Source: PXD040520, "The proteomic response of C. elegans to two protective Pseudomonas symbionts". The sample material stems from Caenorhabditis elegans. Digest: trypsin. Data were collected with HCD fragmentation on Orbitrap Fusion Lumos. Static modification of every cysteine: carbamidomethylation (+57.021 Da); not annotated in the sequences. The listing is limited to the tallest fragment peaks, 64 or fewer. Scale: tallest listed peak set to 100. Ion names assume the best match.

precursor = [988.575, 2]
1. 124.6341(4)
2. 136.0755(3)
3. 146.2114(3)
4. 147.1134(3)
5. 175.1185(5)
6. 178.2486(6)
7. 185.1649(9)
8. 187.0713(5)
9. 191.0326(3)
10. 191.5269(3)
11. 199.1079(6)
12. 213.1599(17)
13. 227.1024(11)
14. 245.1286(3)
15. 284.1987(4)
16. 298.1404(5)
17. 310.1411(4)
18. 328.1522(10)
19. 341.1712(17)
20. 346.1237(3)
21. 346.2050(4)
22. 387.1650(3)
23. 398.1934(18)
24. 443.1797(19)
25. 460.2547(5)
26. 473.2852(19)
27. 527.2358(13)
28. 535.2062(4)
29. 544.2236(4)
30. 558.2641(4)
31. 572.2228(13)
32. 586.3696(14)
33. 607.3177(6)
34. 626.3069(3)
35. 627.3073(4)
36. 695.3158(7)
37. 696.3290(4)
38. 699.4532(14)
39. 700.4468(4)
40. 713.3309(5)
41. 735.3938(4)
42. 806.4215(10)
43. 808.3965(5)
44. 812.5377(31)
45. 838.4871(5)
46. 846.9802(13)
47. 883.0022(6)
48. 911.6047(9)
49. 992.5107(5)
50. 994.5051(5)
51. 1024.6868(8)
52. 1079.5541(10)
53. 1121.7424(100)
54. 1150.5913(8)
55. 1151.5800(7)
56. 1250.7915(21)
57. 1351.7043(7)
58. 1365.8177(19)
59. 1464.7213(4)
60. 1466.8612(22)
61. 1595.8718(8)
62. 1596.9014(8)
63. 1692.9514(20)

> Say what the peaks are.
{"y1+": 175.1185, "a2+": 185.1649, "internal-PE-CO": 199.1079, "b2+": 213.1599, "internal-PE": 227.1024, "b3+": 284.1987, "internal-APE": 298.1404, "internal-PET-H2O": 310.1411, "internal-PET": 328.1522, "internal-ETD": 346.1237, "internal-PETD": 443.1797, "y5+": 473.2852, "internal-PETDE": 572.2228, "y6+": 586.3696, "y7+": 699.4532, "y8+": 812.5377, "y16++": 846.9802, "y9+": 911.6047, "y10+": 1024.6868, "y11+": 1121.7424, "y12+": 1250.7915, "y13+": 1365.8177, "y14+": 1466.8612, "y16+": 1692.9514}

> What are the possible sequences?
LVAPETDEPLVLIIGGIAR
How sure: 0.99
Lower-ranked matches: none found

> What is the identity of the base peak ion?
For m/z 1121.7424, the assignment is y11+: the last 11 residues (PLVLIIGGIAR), charge 1+.

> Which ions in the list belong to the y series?
y1, y5, y6, y7, y8, y9, y10, y11, y12, y13, y14 and y16.

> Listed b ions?
b2 and b3.

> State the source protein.
Ribosomal RNA small subunit methyltransferase nep-1 (emg-1, Q9XX15), residues 174 to 192.